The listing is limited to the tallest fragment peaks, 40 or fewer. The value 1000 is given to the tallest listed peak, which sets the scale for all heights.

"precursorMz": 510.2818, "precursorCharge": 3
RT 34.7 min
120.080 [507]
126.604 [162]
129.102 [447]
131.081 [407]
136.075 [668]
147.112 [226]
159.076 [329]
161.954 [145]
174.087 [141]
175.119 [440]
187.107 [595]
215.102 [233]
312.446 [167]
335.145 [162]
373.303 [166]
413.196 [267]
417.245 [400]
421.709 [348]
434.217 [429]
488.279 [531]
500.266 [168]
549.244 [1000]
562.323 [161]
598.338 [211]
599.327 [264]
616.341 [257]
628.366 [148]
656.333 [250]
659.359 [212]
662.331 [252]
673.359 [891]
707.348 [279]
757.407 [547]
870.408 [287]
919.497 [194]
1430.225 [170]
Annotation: y(1)+ +R at 175.119 | y(3)+ +LE at 417.245 | y(4)+ +A at 488.279 | y(5)+ +Q at 616.341 | y(6)+ +G at 673.359 | b(2)+ +SA at 159.076 | b(6)+ at 628.366 | b(7)+ +E at 757.407 | y(6)-NH3+ at 656.333 | a(2)+ at 131.081
Sequence: SAVKIEEVGQALER
Probability correct: 0.99
Mods: none | Chemical formula: C65H113N19O23 | Precursor mass error: -1.4 ppm | Share of listed intensity explained: 35% | Backbone bonds with an ion: 8 of 13 | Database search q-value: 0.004 | Protein match: Protein CDV3 homolog (CELE_F42A10.5, Q20310) | Position in protein: 19-32 | Precursor neutral mass: 1527.824 Da | Residues the ladder does not order: S1-A2, V3-E6, L12-E13

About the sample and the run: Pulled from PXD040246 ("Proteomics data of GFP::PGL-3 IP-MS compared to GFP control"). In terms of species, the sample is from Caenorhabditis elegans. Experimental condition: material: embryos; treatment: heat stress (26 °C); extract: GFP-Trap immunoprecipitation. Peptides were produced with trypsin as the protease. MS2 spectra: HCD, acquired on Orbitrap Exploris 480.